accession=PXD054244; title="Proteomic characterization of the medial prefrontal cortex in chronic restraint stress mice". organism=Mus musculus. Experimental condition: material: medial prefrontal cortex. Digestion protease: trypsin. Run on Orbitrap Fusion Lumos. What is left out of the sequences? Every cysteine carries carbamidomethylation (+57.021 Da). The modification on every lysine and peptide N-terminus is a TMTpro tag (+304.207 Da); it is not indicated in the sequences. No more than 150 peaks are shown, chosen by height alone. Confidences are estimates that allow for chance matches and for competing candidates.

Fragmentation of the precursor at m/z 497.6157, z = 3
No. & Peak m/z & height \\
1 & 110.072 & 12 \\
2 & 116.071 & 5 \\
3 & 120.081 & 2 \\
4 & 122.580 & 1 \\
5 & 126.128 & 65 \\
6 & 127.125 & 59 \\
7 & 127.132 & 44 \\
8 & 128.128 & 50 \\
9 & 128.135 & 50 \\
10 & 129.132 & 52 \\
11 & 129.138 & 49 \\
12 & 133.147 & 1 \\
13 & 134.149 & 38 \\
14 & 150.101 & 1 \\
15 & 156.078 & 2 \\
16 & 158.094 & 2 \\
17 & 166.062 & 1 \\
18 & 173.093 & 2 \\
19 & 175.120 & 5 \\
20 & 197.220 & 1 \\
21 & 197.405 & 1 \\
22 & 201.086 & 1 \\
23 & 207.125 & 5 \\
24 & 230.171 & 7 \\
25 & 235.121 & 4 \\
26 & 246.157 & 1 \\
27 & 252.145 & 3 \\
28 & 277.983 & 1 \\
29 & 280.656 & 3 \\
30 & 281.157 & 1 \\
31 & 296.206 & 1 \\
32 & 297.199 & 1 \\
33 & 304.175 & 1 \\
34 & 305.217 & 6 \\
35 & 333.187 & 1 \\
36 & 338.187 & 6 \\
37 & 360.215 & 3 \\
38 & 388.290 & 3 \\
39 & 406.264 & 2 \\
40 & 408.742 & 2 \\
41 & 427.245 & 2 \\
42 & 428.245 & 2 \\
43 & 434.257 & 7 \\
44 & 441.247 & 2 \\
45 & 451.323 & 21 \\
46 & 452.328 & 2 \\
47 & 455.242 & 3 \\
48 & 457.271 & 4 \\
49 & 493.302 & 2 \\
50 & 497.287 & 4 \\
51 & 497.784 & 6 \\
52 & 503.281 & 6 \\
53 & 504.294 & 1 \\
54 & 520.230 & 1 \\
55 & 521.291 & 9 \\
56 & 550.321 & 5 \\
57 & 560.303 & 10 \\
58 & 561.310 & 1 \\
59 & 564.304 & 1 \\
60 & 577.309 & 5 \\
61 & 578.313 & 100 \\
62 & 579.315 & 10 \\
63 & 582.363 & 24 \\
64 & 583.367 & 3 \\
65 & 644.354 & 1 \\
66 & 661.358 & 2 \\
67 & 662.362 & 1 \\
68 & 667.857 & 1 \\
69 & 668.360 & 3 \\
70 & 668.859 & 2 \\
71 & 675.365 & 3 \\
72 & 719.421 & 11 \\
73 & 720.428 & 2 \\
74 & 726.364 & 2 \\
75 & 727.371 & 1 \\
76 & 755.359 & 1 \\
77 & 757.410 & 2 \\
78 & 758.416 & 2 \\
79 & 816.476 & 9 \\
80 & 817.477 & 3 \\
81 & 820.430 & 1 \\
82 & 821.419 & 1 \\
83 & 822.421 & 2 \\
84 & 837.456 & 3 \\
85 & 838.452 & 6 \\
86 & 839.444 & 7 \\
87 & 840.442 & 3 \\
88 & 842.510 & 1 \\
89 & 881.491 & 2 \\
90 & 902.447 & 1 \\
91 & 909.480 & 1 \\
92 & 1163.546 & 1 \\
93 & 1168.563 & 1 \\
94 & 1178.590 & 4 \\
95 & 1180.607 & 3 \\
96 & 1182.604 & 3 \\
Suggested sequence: ESGPPHMK (99%)
Modifications: only the fixed ones | Chemical formula: C53[13C]14H109N13[15N]4O18S | Monoisotopic mass: 1489.8208 Da | Error: +3.0 ppm | Explained intensity: 84% | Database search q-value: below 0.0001
What each peak is: b(3) (578.313); tag reporter (126.128); tag reporter (127.125); tag reporter (129.132); tag reporter (128.128); tag reporter (128.135); tag reporter (129.138); tag reporter (127.132); tag reporter (134.149); y(2) (582.363); y(1) (451.323); immonium H (110.072); y(3) (719.421); b(3)-H2O (560.303); b(3) isotope (579.315); y(4) (816.476); b(2) (521.291); b(1) (434.257); b(2)-H2O (503.281); tag ion (305.217); a(3) (550.321); PH-CO internal (207.125); y(5)++ (457.271); PH internal (235.121); y(3)++ (360.215); b(4) (675.365); b(6)++ (455.242); y(2) isotope (583.367); y(4) isotope (817.477); y(1) isotope (452.328); y(4)++ (408.742); y(3) isotope (720.428); a(1) (406.264); a(2) (493.302); b(6) (909.480); tag reporter (133.147); b(3)-H2O isotope (561.310)